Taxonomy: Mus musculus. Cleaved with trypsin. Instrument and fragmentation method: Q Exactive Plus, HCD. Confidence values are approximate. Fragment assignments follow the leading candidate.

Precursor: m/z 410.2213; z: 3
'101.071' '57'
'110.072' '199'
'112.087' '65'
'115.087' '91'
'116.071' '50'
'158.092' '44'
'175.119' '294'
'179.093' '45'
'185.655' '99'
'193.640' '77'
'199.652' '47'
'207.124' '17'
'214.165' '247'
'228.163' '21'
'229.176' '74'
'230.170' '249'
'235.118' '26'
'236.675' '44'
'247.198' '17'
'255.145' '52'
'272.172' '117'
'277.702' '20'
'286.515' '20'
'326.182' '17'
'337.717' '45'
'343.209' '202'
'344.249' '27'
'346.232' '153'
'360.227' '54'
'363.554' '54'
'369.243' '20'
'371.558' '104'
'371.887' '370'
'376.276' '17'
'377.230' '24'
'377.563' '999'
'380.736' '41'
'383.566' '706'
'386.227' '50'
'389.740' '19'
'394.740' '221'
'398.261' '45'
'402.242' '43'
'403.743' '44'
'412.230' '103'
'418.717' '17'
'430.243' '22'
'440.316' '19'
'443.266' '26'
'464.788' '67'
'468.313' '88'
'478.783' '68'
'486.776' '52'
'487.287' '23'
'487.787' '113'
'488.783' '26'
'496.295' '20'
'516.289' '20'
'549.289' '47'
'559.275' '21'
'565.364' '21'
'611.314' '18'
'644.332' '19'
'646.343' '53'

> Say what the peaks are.
175.119 y1 +R
343.209 y3 +PA
193.640 b1++ +(tmt)-R
360.227 b4++ +VPH
158.092 y1-NH3
326.182 y3-NH3
412.230 y4-H3PO4
549.289 y5-H3PO4
646.343 y6-H3PO4
468.313 b2-NH3
565.364 b3-NH3
394.740 b5-H3PO4++
443.266 b6-H3PO4++
478.783 b7-H3PO4++
377.563 precursor-H3PO4+++
207.124 internal PH-CO
235.118 internal PH
110.072 H immonium
112.087 R-NH3 immonium
230.170 tag ion

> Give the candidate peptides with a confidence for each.
#1 (tmt)-RVPHS(ph)PAR, probability 99%

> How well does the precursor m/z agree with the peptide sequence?
Calculation gives m/z 410.2220, hence an error of -1.6 ppm.

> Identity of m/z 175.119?
Identity of m/z 175.119: y1 - the last residue (R), charge 1+.